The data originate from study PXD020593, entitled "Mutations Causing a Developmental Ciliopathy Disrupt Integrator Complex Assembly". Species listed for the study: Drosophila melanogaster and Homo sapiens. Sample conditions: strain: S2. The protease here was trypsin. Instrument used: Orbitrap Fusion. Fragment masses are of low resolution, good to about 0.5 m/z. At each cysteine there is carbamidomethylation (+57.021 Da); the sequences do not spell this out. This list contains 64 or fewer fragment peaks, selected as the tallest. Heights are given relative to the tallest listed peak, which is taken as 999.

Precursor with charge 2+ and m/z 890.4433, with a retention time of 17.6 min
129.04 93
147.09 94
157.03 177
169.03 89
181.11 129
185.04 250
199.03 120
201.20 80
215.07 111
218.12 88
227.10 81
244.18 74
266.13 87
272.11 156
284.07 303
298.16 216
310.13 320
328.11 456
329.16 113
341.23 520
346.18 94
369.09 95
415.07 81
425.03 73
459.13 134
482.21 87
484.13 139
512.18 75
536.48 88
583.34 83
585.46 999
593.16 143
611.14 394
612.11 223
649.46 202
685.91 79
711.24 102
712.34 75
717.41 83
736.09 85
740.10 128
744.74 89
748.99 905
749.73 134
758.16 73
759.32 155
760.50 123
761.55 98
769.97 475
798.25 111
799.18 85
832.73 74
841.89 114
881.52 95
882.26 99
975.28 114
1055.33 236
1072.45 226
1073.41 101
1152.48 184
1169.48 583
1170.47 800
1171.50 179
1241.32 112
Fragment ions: 147.09 (y1 +K) | 218.12 (y2 +A) | 346.18 (y3 +Q) | 459.13 (y4 +L) | 759.32 (y7 +GQD) | 975.28 (y9 +SE) | 1072.45 (y10 +P) | 1169.48 (y11 +P) | 585.46 (y11++) | 748.99 (y14++ +PTE) | 798.25 (y15++ +V) | 185.04 (b2 +SP) | 284.07 (b3 +V) | 482.21 (b5 +PT) | 611.14 (b6 +E) | 129.04 (y1-H2O) | 201.20 (y2-NH3) | 328.11 (y3-H2O) | 1152.48 (y11-NH3) | 266.13 (b3-H2O) | 593.16 (b6-H2O) | 157.03 (a2) | 881.52 (parent-H2O++) | 1073.41 (y10 isotope)
Suggested sequence: SPVPTEPPSEGQDLQAK, very strong, 99%
Modifications: none; Molecular formula: C76H122N20O29; Monoisotopic mass: 1778.8687 Da; Error: +1.9 ppm; Intensity explained: 49%; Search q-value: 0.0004; Measured neutral mass: 1778.872 Da